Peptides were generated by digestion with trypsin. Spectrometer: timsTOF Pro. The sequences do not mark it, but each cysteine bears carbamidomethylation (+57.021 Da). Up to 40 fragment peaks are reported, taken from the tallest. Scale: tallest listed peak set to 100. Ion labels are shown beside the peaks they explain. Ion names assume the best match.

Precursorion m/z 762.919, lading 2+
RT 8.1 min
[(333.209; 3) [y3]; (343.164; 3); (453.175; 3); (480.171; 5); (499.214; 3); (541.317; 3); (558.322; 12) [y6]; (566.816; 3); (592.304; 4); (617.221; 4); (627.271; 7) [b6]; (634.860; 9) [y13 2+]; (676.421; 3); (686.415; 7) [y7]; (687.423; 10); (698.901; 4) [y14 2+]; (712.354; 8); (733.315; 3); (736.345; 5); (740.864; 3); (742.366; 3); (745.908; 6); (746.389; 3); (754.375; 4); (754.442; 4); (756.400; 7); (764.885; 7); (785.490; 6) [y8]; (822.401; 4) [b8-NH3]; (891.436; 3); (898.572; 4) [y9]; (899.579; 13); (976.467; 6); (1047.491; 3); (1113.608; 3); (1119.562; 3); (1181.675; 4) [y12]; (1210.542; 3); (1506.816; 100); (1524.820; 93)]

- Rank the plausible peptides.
  QQSGPELVKPGASVK, 0.99

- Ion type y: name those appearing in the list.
  y3, y6, y7, y8, y9, y12, y13 and y14.

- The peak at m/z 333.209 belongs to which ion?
  The annotation at m/z 333.209 is y3, which stands for the last 3 residues (SVK), charge 1+.